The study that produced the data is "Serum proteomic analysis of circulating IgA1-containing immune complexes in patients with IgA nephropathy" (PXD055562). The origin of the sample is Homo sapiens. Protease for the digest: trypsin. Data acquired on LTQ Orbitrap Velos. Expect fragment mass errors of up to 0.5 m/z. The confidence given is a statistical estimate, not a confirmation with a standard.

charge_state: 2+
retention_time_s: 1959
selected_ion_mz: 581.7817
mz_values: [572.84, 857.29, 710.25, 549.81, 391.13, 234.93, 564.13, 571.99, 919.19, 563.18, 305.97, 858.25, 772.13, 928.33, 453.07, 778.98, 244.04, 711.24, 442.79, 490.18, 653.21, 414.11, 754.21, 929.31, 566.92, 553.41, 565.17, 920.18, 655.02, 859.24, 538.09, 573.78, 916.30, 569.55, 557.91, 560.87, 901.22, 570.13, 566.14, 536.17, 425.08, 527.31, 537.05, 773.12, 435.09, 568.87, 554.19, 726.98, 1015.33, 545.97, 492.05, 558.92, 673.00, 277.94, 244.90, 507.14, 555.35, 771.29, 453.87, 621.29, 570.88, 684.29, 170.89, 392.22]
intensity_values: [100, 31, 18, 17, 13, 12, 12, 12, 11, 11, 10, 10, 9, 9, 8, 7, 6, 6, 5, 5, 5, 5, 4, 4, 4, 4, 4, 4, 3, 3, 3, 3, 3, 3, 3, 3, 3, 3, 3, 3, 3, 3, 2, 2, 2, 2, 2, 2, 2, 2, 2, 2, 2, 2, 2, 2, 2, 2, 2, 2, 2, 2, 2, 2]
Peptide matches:
- M[Oxidation]SAFGYVFPK - probable, 90%
PTMs: oxidation on M1; Formula: C56H79N11O14S; Monoisotopic mass: 1161.5529 Da; Mass error: -3.5 ppm; Backbone bonds with an ion: 8 of 9; Protein's organism: Homo sapiens; Observed mass: 1161.549 Da
What each peak is: prec-H2O 2+ = 572.84 | y7 = 857.29 | y6 = 710.25 | y3 = 391.13 | b2 = 234.93 | b8 = 919.19 | b3 = 305.97 | y7 M+1 = 858.25 | b7 = 772.13 | y8 = 928.33 | b4 = 453.07 | y2 = 244.04 | y6 M+1 = 711.24 | y4 = 490.18 | y5 = 653.21 | b7-H2O = 754.21 | y8 M+1 = 929.31 | b8 M+1 = 920.18 | b8-H2O = 901.22 | a4 = 425.08 | b7 M+1 = 773.12 | b4-H2O = 435.09 | y9 = 1015.33 | b5-H2O = 492.05 | a3 = 277.94 | b4 M+1 = 453.87 | y3 M+1 = 392.22